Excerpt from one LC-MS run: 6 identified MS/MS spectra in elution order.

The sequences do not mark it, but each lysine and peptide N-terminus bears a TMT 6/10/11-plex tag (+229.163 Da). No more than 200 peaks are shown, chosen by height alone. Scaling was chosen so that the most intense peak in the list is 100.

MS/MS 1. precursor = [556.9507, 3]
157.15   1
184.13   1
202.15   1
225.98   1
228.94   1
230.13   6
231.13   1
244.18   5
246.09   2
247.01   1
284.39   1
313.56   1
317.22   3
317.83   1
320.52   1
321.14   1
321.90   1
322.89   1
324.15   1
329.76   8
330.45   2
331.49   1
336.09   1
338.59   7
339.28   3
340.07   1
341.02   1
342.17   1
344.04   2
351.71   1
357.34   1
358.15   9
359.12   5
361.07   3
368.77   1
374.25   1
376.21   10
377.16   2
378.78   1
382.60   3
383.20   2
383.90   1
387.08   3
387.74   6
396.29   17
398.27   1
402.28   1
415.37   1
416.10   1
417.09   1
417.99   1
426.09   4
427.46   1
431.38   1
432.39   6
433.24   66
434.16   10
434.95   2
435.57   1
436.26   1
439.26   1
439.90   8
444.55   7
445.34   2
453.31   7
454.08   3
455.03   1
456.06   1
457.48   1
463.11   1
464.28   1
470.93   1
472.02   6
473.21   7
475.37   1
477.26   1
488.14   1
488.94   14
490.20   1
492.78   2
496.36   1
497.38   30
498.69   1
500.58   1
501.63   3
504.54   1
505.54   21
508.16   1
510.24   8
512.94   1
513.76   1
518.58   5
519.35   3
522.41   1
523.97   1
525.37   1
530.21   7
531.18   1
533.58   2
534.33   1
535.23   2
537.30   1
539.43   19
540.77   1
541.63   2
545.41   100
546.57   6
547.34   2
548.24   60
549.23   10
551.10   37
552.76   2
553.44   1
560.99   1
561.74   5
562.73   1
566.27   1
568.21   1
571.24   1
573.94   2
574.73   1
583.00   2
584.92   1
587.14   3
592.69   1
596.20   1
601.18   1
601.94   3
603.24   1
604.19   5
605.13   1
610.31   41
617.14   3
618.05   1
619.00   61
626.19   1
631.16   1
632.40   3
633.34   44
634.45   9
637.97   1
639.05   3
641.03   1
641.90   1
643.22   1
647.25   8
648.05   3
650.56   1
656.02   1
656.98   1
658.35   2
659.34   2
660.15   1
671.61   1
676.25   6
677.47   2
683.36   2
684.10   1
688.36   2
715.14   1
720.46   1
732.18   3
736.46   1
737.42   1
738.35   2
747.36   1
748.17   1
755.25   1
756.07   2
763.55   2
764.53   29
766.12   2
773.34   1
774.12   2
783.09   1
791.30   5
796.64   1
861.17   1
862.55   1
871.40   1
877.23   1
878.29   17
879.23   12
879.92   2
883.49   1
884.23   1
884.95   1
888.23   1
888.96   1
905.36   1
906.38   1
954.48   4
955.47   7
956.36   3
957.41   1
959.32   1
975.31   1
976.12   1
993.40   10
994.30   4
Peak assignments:
376.21 → y1 +K
433.24 → y2 +G
548.24 → y3 +D
676.25 → y4 +Q
791.30 → y5 +D
396.29 → y5++
453.31 → y6++ +N
358.15 → b1 +Q
633.34 → b3 +FQ
878.29 → b5 +MN
993.40 → b6 +D
497.38 → b6++
619.00 → b8++ +QD
530.21 → y3-H2O
659.34 → y4-NH3
647.25 → b9++ or y9-H2O++
551.10 → p-H2O+++
377.16 → y1 isotope
434.16 → y2 isotope
531.18 → y3-H2O isotope
549.23 → y3 isotope
634.45 → b3 isotope
660.15 → y4-NH3 isotope
879.23 → b5 isotope
994.30 → b6 isotope
Assignment: QFQMNDQDGK
Confidence: very high
Runners-up: none
Calculated mass: 1667.8343 Da | Mass error: -2.4 ppm | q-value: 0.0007

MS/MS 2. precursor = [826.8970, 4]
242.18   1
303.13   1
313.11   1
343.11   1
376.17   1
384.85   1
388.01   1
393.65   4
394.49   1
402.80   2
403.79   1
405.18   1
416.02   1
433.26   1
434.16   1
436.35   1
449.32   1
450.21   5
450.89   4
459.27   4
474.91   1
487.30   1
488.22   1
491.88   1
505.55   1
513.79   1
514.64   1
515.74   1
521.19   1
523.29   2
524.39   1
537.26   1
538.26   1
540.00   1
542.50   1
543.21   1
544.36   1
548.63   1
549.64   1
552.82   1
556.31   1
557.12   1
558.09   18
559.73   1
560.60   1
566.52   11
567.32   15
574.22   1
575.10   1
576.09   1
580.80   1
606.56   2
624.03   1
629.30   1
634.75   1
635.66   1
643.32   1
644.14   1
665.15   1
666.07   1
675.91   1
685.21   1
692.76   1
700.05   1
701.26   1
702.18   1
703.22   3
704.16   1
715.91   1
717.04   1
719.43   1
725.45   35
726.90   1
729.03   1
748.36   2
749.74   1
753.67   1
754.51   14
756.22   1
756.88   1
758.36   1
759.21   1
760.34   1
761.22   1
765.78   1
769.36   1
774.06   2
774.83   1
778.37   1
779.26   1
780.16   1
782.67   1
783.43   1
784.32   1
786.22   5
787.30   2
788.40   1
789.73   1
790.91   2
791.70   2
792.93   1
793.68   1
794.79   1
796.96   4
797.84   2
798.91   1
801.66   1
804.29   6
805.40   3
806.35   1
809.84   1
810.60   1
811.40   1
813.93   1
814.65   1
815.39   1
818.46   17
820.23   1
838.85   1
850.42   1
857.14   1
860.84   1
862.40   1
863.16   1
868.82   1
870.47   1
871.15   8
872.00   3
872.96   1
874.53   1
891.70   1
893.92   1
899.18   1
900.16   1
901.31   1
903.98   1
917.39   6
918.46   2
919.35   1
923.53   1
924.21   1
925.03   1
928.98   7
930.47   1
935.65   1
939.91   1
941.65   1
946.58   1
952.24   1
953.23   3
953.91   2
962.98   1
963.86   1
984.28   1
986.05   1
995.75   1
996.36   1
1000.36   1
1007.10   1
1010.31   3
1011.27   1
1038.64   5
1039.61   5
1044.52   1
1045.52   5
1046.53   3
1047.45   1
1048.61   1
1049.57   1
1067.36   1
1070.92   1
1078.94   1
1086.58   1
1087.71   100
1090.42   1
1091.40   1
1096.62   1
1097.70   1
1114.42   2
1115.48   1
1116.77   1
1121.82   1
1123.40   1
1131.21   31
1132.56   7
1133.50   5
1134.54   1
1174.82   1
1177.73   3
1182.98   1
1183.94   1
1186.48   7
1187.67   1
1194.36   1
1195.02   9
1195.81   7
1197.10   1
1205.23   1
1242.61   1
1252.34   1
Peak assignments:
450.21 → y3 +FQR
871.15 → y14++
1038.64 → y17++ +GYD
754.51 → y19+++ +SP
1195.02 → y20++ +Q
703.22 → b5
804.29 → b6 +T
917.39 → b7 +L
1045.52 → b8 +Q
1132.56 → b9 +S
953.23 → b16++
459.27 → a3
725.45 → b12++ or y18+++
704.16 → b5 isotope
805.40 → b6 isotope
918.46 → b7 isotope
1046.53 → b8 isotope
1133.50 → b9 isotope
Assignment: GEASETLQSPGYDPSRPESFFQQSFQR
Confidence: high
Runners-up: none
Calculated mass: 3303.5635 Da | Mass error: -1.4 ppm | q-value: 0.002

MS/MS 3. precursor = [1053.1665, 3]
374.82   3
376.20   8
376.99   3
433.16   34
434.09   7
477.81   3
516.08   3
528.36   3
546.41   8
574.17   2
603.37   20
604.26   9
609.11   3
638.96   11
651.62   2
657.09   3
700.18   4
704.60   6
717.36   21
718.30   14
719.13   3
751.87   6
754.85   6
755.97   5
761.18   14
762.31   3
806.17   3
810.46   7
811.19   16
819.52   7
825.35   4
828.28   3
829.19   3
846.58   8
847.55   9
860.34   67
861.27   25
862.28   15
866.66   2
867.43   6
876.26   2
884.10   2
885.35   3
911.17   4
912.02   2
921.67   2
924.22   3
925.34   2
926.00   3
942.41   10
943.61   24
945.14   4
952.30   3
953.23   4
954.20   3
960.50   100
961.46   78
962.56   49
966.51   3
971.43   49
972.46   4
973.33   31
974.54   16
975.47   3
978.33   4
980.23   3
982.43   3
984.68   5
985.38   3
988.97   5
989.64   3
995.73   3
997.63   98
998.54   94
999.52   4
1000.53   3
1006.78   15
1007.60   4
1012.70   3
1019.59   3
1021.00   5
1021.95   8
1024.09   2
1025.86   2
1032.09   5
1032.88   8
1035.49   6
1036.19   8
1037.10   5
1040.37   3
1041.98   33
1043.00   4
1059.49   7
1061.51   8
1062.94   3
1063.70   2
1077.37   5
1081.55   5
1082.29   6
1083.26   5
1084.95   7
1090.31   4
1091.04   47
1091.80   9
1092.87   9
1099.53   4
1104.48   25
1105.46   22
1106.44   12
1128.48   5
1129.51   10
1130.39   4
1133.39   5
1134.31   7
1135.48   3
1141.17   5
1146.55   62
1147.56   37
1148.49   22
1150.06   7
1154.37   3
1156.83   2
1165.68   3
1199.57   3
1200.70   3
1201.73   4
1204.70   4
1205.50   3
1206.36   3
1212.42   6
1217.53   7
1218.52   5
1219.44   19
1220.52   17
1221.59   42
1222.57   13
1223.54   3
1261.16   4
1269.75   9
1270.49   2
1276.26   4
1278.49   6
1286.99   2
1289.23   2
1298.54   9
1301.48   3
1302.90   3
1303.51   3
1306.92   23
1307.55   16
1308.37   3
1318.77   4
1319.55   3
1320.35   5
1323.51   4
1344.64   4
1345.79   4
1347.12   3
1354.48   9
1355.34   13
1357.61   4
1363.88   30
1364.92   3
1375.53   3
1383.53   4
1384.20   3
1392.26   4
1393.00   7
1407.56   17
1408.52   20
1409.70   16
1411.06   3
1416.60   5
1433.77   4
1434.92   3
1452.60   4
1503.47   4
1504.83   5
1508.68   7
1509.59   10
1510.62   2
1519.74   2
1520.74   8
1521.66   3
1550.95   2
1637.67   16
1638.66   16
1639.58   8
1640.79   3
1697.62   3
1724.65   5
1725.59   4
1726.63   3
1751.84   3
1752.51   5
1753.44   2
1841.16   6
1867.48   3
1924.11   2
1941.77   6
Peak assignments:
376.20 → y1 +K
433.16 → y2 +G
546.41 → y3 +L
603.37 → y4 +G
717.36 → y5 +N
960.50 → y7 +NE
1059.49 → y8 +V
1146.55 → y9 +S
1217.53 → y10 +A
1433.77 → y12 +DT
1520.74 → y13 +S
825.35 → y14++ +E
860.34 → b6
973.33 → b7 +L
1104.48 → b8 +M
1219.44 → b9 +D
638.96 → b10++ +G
1407.56 → b11 +M
1508.68 → b12 +T
1637.67 → b13 +E
1724.65 → b14 +S
1006.78 → b17++ +DTA
1306.92 → b23++
942.41 → y7-H2O
1129.51 → y9-NH3
997.63 → b17-H2O++
761.18 → b5 or y13++
1354.48 → b24-H2O++ or b24-NH3++
434.09 → y2 isotope
604.26 → y4 isotope
861.27 → b6 isotope
961.46 → y7 isotope
1105.46 → b8 isotope
1130.39 → y9-NH3 isotope
1147.56 → y9 isotope
1218.52 → y10 isotope
1220.52 → b9 isotope
1434.92 → y12 isotope
1521.66 → y13 isotope
1638.66 → b13 isotope
1725.59 → b14 isotope
Assignment: TDEDAVLMDGMTESDTASVNENGLGK
Confidence: very high
Runners-up: none
Calculated mass: 3156.4844 Da | Mass error: -2.1 ppm | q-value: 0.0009

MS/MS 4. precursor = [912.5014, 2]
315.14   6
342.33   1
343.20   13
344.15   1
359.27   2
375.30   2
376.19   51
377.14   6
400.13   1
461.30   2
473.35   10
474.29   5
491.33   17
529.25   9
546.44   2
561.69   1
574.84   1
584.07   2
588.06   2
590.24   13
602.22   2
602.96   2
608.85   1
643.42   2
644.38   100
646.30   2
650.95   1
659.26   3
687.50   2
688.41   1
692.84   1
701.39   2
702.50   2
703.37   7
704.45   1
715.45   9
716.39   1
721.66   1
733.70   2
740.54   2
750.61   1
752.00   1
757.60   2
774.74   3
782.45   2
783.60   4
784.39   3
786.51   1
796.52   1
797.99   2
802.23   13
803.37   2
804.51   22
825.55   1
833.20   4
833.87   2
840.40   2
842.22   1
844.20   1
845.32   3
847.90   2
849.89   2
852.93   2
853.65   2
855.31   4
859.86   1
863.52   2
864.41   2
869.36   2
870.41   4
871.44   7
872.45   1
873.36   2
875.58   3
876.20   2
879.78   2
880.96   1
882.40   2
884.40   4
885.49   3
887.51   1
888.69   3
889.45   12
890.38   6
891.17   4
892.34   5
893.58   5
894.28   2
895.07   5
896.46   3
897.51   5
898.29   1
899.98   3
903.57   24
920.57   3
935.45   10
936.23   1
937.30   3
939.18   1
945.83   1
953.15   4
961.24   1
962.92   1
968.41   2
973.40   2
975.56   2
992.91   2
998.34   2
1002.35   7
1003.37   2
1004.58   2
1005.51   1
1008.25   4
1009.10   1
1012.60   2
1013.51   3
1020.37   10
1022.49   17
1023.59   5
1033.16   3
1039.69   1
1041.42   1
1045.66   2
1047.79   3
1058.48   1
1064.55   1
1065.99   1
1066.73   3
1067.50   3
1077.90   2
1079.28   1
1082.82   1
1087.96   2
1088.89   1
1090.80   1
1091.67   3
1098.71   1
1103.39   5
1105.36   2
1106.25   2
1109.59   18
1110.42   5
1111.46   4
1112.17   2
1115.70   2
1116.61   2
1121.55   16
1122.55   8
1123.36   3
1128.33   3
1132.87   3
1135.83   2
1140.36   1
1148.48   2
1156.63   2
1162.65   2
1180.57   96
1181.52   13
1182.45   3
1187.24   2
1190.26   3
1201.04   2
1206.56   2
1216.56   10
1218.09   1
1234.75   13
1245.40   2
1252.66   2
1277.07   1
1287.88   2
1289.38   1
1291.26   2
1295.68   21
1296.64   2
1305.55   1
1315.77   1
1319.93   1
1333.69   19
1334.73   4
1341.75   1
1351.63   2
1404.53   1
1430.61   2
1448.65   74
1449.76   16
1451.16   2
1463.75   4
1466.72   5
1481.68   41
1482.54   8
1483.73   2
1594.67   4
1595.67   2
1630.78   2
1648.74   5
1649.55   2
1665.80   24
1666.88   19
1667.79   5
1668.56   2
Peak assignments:
376.19 → y1 +K
491.33 → y2 +D
590.24 → y3 +V
703.37 → y4 +L
804.51 → y5 +T
935.45 → y6 +M
1022.49 → y7 +S
1109.59 → y8 +S
1180.57 → y9 +A
1295.68 → y10 +D
1481.68 → y11 +W
343.20 → b1 +I
529.25 → b2 +W
644.38 → b3 +D
715.45 → b4 +A
802.23 → b5 +S
889.45 → b6 +S
1020.37 → b7 +M
1121.55 → b8 +T
1234.75 → b9 +L
1333.69 → b10 +V
1448.65 → b11 +D
359.27 → y1-NH3
1004.58 → y7-H2O
1162.65 → y9-H2O
1463.75 → y11-H2O
871.44 → b6-H2O
1002.35 → b7-H2O
1103.39 → b8-H2O
1216.56 → b9-H2O
1430.61 → b11-H2O
315.14 → a1
903.57 → p-H2O++
377.14 → y1 isotope
704.45 → y4 isotope
716.39 → b4 isotope
803.37 → b5 isotope
872.45 → b6-H2O isotope
890.38 → b6 isotope
1003.37 → b7-H2O isotope
1023.59 → y7 isotope
1110.42 → y8 isotope
1122.55 → b8 isotope
1181.52 → y9 isotope
1296.64 → y10 isotope
1334.73 → b10 isotope
1449.76 → b11 isotope
1482.54 → y11 isotope
Assignment: IWDASSMTLVDK
Confidence: very high
Runners-up: none
Calculated mass: 1822.9905 Da | Mass error: -1.2 ppm | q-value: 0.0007

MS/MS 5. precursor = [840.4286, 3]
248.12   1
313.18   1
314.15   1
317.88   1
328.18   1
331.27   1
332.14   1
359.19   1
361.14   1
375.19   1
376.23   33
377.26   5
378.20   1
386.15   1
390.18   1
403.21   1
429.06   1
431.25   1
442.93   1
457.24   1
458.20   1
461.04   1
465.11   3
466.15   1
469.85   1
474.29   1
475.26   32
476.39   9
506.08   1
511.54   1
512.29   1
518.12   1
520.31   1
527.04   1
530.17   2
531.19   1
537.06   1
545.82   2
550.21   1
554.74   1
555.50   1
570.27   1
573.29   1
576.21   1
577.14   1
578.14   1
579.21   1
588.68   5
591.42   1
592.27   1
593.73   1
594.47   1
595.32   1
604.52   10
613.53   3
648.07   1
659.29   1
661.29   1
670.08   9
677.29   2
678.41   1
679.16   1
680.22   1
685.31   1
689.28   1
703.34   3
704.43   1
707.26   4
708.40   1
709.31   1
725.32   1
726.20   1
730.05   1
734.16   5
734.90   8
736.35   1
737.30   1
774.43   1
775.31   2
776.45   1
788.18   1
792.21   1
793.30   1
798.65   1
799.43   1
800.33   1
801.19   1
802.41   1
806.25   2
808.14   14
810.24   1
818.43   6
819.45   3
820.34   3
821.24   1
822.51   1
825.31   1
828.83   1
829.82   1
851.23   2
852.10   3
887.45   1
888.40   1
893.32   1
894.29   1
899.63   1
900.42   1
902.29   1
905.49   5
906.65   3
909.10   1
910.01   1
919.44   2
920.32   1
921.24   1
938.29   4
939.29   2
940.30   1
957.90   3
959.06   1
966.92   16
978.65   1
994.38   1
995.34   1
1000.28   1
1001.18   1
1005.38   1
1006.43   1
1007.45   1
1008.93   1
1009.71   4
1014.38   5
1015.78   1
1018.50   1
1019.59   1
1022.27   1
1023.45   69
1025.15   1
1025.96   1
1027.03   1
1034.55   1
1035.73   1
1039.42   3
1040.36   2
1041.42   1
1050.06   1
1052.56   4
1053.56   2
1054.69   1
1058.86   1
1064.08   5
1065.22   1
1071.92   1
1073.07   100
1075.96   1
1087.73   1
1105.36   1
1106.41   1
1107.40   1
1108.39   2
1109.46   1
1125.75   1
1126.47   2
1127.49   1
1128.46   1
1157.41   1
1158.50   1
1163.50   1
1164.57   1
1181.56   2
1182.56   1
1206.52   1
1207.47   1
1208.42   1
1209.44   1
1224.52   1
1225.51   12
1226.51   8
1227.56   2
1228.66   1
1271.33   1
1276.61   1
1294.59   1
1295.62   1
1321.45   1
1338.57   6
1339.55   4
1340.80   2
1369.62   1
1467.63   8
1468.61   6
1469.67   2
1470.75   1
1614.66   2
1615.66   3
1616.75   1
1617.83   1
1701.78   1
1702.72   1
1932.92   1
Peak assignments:
376.23 → y1 +K
475.26 → y2 +V
703.34 → y4 +DI
818.43 → y5 +D
905.49 → y6 +S
1052.56 → y7 +F
775.31 → b5
938.29 → b6 +Y
1039.42 → b7 +T
1225.51 → b9 +SV
613.53 → b9++
1338.57 → b10 +L
670.08 → b10++
1467.63 → b11 +E
1614.66 → b12 +F
808.14 → b12++
966.92 → b15++ +SDD
1023.45 → b16++ +I
604.52 → b9-H2O++
377.26 → y1 isotope
476.39 → y2 isotope
704.43 → y4 isotope
776.45 → b5 isotope
819.45 → y5 isotope
906.65 → y6 isotope
939.29 → b6 isotope
1040.36 → b7 isotope
1053.56 → y7 isotope
1226.51 → b9 isotope
1339.55 → b10 isotope
1468.61 → b11 isotope
1615.66 → b12 isotope
Assignment: MDQGNYTSVLEFSDDIVK
Confidence: very high
Runners-up: none
Calculated mass: 2518.2667 Da | Mass error: -1.1 ppm | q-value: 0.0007

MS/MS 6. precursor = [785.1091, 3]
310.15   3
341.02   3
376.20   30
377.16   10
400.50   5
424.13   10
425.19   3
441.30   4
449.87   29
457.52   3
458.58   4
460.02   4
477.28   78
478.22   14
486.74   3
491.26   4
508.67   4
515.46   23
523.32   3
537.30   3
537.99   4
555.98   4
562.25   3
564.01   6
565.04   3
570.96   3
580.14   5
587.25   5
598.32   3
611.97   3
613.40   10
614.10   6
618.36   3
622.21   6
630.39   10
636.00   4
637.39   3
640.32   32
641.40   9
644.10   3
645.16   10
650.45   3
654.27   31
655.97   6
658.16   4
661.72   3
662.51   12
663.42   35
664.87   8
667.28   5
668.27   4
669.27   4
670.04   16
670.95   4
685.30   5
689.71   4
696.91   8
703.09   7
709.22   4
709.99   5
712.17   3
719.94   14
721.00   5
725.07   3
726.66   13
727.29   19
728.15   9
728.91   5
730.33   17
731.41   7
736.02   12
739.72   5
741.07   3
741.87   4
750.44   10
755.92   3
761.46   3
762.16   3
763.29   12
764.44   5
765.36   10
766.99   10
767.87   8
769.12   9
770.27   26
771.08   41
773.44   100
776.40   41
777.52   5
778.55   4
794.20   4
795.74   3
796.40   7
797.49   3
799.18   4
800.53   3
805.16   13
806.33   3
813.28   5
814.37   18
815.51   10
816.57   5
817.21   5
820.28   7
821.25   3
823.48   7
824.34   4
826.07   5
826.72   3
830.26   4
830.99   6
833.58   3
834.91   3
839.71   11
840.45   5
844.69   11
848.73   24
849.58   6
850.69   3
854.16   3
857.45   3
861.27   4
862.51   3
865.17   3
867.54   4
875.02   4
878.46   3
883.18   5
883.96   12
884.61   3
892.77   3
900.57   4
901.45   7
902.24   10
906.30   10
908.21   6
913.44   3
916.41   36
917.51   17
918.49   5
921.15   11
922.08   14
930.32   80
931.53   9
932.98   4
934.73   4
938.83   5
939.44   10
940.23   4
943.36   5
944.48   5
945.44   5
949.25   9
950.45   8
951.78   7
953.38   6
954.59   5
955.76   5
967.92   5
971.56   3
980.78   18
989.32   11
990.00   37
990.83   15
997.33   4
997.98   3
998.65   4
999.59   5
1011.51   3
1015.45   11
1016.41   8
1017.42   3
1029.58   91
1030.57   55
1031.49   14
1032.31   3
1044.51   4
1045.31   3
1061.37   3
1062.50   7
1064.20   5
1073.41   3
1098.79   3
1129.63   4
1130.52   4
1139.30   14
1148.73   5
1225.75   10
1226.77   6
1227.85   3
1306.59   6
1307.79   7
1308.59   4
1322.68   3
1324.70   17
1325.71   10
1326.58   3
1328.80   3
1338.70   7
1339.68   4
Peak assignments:
376.20 → y1 +K
477.28 → y2 +T
640.32 → y3 +Y
727.29 → y4 +S
814.37 → y5 +S
901.45 → y6 +S
1015.45 → y7 +N
1324.70 → y10 +PVL
769.12 → y12++ +VI
730.33 → b4
916.41 → b6 +SV
1029.58 → b7 +I
1225.75 → b9 +PV
613.40 → b9++
1338.70 → b10 +L
670.04 → b10++
939.44 → b15++
990.00 → b16++ +T
377.16 → y1 isotope
478.22 → y2 isotope
641.40 → y3 isotope
728.15 → y4 isotope
731.41 → b4 isotope
815.51 → y5 isotope
917.51 → b6 isotope
1016.41 → y7 isotope
1030.57 → b7 isotope
1226.77 → b9 isotope
1325.71 → y10 isotope
1339.68 → b10 isotope
Assignment: WNSLSVIPVLNSSSYTK
Confidence: very high
Runners-up: none
Calculated mass: 2352.3095 Da | Mass error: -1.7 ppm | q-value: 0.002

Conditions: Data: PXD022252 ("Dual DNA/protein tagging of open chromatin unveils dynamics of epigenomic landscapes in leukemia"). The sample material stems from Homo sapiens. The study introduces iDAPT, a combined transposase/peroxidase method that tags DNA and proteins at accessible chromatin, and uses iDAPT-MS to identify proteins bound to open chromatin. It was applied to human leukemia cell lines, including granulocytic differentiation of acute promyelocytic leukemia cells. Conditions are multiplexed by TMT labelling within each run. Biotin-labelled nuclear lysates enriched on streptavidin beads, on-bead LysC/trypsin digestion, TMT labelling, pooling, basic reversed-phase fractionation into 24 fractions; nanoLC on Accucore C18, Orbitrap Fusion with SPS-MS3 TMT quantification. Conditions of this sample: material: nuclear lysate; extract: streptavidin enrichment of biotin-tagged chromatin proteins. The digestion used trypsin. MS instrument: LTQ Orbitrap | fragmentation: CID. Fragments were measured at unit resolution, so match them within 0.5 m/z.